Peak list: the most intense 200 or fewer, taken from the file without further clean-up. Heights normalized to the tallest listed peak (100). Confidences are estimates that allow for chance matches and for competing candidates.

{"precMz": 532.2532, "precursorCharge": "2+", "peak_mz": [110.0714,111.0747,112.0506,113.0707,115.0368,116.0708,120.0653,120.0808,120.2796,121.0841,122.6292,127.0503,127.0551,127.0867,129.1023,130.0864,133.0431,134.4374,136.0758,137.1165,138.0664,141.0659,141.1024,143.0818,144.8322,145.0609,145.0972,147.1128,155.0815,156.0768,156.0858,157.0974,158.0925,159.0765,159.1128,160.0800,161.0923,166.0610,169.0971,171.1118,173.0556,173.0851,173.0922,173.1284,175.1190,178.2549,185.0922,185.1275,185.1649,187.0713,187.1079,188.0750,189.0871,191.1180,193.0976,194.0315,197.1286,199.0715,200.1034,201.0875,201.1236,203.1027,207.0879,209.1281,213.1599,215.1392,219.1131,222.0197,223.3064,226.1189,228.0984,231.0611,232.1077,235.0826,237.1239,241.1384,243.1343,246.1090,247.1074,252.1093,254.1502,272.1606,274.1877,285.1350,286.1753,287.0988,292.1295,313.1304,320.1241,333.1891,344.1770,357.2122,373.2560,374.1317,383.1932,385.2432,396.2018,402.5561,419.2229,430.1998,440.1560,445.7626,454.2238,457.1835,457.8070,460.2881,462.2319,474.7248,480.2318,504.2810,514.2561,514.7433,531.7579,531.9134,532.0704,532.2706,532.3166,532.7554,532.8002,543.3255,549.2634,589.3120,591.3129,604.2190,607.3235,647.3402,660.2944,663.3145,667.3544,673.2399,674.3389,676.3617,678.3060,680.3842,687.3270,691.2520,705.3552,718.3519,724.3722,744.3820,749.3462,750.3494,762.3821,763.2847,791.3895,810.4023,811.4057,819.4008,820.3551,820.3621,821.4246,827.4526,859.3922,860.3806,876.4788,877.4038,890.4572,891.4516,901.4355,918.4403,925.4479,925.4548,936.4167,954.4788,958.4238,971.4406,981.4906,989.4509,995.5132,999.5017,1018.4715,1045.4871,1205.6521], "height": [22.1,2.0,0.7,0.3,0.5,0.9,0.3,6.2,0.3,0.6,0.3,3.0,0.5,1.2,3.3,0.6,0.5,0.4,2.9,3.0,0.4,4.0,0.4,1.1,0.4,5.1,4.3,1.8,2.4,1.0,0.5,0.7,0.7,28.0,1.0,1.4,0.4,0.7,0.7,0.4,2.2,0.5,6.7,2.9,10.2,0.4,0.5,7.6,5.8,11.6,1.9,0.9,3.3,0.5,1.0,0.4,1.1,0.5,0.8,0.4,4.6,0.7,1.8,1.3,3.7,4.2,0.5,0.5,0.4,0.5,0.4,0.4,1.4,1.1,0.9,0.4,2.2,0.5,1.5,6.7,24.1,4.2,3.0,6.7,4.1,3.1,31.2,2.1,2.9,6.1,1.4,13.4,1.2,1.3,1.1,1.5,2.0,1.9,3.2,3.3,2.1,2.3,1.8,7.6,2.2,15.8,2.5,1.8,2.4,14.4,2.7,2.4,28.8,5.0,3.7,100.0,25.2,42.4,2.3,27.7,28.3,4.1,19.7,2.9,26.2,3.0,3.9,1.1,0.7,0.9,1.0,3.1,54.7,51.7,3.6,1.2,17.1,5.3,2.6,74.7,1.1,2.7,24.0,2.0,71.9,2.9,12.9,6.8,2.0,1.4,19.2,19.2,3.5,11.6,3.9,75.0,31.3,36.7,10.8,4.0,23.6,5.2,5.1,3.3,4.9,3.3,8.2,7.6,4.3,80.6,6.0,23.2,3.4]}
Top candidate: D(cam)FHM(ox)SVVR
P(correct): 45%
Alternatives: (cam)-DFHM(ox)SVVR - 45%
Peaks accounted for for the first candidate: [(744.3820, "y6"), (680.3842, "y6-CH4SO"), (891.4516, "y7"), (292.1295, "a2"), (543.3255, "y5-CH4SO"), (607.3235, "y5"), (110.0714, "immonium H"), (827.4526, "y7-CH4SO"), (460.2881, "y4"), (175.1190, "y1"), (457.1835, "b3"), (120.0808, "immonium F"), (145.0609, "a1"), (286.1753, "internal SVV"), (589.3120, "y5-H2O"), (274.1877, "y2"), (320.1241, "b2"), (604.2190, "b4"), (111.0747, "immonium H M+1"), (373.2560, "y3"), (691.2520, "b5"), (673.2399, "b5-H2O"), (158.0925, "y1-NH3"), (121.0841, "immonium F M+1")]

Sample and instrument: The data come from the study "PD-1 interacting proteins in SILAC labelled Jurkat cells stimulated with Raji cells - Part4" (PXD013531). Sample: Homo sapiens. Jurkat-PD-1-OST cells mixed with SILAC heavy (Lys8/Arg10) Raji cells plus SEE, lysed in n-dodecyl-β-maltoside, Strep-Tactin affinity purification, trypsin digestion; Orbitrap Fusion Lumos HCD data-dependent acquisition. Recorded for this sample: strain: Jurkat T cells with heavy-labelled Raji B cells; material: PD-1-OST affinity-purified complexes from cell lysate; extract: Strep-Tactin affinity purification. Digestion enzyme: trypsin. Instrument of acquisition: Orbitrap Fusion Lumos. The software merged each recognised isotope cluster into one peak at charge 1.